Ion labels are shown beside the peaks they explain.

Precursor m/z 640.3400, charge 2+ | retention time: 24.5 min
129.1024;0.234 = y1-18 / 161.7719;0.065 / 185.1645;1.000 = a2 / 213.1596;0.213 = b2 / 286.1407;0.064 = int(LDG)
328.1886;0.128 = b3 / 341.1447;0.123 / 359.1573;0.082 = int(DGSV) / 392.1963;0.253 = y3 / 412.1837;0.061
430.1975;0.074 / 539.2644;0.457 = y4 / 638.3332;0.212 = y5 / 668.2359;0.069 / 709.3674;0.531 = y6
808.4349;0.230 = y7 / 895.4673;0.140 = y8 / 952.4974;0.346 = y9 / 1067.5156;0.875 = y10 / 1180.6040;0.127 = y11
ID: VLDGSVAVFC(pam)AK, probability 0.75; alternatively other, probability 0.25

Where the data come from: The sample was obtained from Eubacterium maltosivorans. Eubacterium maltosivorans, a human gut bacterium, was grown on different quaternary amines (carnitine, choline, betaine) and a further condition to identify proteins such as trimethylamine methyltransferases and bacterial microcompartment proteins involved in their degradation. Each condition was done in two biological replicates and analysed by shotgun proteomics. Conditions of this sample: material: cells; medium: basal medium with 2.5 g/L peptone and 2.5 g/L yeast extract; treatment: carnitine; dose: 20 mM; time: late exponential phase. Digestion was done with trypsin. Spectra were recorded on Orbitrap Exploris 480 using HCD fragmentation.